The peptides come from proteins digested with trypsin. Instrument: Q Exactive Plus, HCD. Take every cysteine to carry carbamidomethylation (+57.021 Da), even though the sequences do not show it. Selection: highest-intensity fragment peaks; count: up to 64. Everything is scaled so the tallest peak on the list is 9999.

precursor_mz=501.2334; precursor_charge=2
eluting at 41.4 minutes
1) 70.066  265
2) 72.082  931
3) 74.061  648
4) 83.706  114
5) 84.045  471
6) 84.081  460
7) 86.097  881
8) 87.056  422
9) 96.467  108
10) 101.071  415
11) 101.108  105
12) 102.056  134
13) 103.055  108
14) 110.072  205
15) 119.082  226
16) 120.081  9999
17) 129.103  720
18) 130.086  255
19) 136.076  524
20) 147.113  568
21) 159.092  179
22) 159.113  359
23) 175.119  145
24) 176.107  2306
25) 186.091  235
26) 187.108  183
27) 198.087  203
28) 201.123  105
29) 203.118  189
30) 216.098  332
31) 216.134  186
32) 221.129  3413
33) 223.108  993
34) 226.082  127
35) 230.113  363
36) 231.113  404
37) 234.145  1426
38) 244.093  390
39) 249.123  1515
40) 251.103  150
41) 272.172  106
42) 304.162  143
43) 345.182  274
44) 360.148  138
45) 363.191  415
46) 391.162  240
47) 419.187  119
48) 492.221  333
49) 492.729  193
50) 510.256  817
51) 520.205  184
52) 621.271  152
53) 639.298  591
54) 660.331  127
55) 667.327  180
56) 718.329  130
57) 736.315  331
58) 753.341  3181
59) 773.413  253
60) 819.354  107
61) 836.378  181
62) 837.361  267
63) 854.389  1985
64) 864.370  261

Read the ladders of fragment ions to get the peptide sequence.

For the precursor at m/z 501.2334 in charge state 2+, the neutral mass is 1000.452 Da.

The y series is read from the C-terminus and starts from water plus a proton (19.018):
y1 147.113: +128.095 = K
y2 234.145: +87.032 = S
y3 363.191: +129.046 = E
y4 510.256: +147.065 = F
y5 639.298: +129.042 = E
y6 753.341: +114.043 = N
y7 854.389: +101.048 = T
Gap between the last y ion and the whole peptide (MH+): 147.07 = F

Calculated mass 1000.450 Da; matched peptide FTNEFESK.

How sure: very strong, 99%
Peaks accounted for: [(74.061, "Imm-T"), (84.045, "Imm-E-H2O"), (84.081, "Imm-K-NH3"), (87.056, "Imm-N"), (101.108, "Imm-K"), (102.056, "Imm-E"), (120.081, "Imm-F"), (129.103, "y1-H2O"), (130.086, "y1-NH3"), (147.113, "y1"), (198.087, "int TN-H2O"), (216.098, "int TN"), (216.134, "y2-H2O"), (221.129, "a2"), (226.082, "int NE-H2O"), (231.113, "b2-H2O"), (234.145, "y2"), (244.093, "int NE"), (249.123, "b2"), (363.191, "y3"), (391.162, "int NEF"), (419.187, "y7-NH3²⁺"), (510.256, "y4"), (520.205, "int NEFE"), (621.271, "b5-H2O"), (639.298, "y5"), (736.315, "y6-NH3"), (753.341, "y6"), (836.378, "y7-H2O"), (837.361, "y7-NH3"), (854.389, "y7")]